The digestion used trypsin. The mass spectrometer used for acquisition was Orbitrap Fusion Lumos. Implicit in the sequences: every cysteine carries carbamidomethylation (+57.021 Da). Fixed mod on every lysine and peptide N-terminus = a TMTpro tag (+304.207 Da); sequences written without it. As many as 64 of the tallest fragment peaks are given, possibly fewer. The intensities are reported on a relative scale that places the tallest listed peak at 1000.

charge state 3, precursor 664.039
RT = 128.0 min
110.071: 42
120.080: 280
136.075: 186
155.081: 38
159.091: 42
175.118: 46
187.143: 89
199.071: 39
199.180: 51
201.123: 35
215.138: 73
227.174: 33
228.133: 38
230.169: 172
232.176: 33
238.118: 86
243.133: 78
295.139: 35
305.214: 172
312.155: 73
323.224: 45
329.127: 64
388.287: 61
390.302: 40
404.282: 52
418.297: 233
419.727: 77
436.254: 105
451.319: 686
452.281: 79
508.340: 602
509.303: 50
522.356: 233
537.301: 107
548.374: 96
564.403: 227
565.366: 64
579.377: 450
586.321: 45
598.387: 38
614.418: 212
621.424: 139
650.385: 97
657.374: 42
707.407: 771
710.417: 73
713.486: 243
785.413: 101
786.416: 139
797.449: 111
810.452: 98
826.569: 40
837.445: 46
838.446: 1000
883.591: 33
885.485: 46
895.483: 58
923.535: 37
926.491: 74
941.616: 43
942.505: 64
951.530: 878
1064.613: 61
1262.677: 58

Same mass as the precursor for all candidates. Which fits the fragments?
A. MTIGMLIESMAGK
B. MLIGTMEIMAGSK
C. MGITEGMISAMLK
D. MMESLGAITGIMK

It is A, MTIGMLIESMAGK. For the b and y ions, the match counts are 13 for A, 4 for B, 4 for C and 2 for D.

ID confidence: 0.99
Fragment annotation: 838.45 = b5 | 951.53 = b6 | 707.41 = b4 | 451.32 = y1 | 508.34 = y2 | 579.38 = y3 | 305.21 = intact tag | 797.45 = y5 | 537.30 = b2 | 436.25 = b1 | 810.45 = a5 | 650.39 = b3 | 187.14 = int(TI-CO) | 243.13 = int(IE) | 926.49 = y6 | 215.14 = int(TI) | 710.42 = y4 | 1064.61 = b7 | 1262.68 = b9-H2O | 199.18 = int(LI-CO) | 509.30 = a2 | 923.54 = a6 | 227.17 = int(LI)